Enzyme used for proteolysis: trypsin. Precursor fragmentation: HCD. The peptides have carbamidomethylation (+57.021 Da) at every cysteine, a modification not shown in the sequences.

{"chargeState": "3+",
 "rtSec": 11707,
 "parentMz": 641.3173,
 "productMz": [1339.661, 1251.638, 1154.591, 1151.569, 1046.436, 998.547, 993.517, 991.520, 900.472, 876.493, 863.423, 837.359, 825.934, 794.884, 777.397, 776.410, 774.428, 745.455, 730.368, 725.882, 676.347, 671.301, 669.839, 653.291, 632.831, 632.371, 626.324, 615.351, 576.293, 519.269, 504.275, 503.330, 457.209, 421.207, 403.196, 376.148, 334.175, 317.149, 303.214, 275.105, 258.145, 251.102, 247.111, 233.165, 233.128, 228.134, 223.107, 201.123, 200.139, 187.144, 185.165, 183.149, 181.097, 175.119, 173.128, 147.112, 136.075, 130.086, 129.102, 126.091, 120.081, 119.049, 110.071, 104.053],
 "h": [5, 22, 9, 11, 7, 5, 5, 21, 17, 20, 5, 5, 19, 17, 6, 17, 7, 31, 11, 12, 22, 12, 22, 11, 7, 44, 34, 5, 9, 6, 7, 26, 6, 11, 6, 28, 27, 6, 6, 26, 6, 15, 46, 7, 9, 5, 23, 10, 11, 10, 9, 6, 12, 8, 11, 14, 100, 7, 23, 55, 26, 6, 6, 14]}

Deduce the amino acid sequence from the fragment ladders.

Precursor at m/z 641.3173 and 3+, hence neutral mass 1920.930 Da.

y ions, from the C-terminus, starting at water plus a proton (19.018):
y1 147.112: +128.094 = K
y2 303.214: +156.102 = R
y4 503.330: +200.116 = possibly L/I + S, or T + V
y5 632.371: +129.041 = E
y6 745.455: +113.084 = L/I
y7 876.493: +131.038 = M
y8 991.520: +115.027 = D
y9 1154.591: +163.071 = Y
y10 1251.638: +97.047 = P
MH+ - last y ion: 670.30 = a gap, left open

Reading the b ions from the N-terminus, with a proton (1.007) as the start:
b2 334.175: +333.168 = possibly F + W
b3 421.207: +87.032 = S
b5 671.301: +250.094 = possibly S + Y
b 1046.436: +375.135 = a gap, left open

What the steps support is [333.168 Da]S[250.094 Da]PYDMLE[200.116 Da]RK; they leave the rest open. Any L could be I.

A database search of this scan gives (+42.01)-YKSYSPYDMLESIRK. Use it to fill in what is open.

Gap 333.168 -> (+42.01)-YK (333.169)
Gap 250.094 -> YS (250.095)
Gap 200.116 -> SI (200.116)
Total: 1920.929 Da calculated, 1920.930 Da from the precursor.

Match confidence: almost certain
Assigned peaks: immonium Y = 136.075 | y5 = 632.371 | y10 2+ = 626.324 | y6 = 745.455 | internal-PYD = 376.148 | b2 = 334.175 | y4 = 503.330 | internal-SY-CO = 223.107 | y1-H2O = 129.102 | y11 2+ = 669.839 | y10 = 1251.638 | y8 = 991.520 | y7 = 876.493 | y13 2+ = 794.884 | internal-SY = 251.102 | immonium M = 104.053 | y1 = 147.112 | b5 = 671.301 | b5-H2O = 653.291 | b3 = 421.207 | internal-SI-CO = 173.128 | y3-NH3 2+ = 200.139 | internal-SI = 201.123 | y9 = 1154.591 | y1-NH3 = 130.086 | b8 = 1046.436 | b3-H2O = 403.196 | b7-H2O 2+ = 457.209 | y2 = 303.214 | b2-NH3 = 317.149 | y5-NH3 = 615.351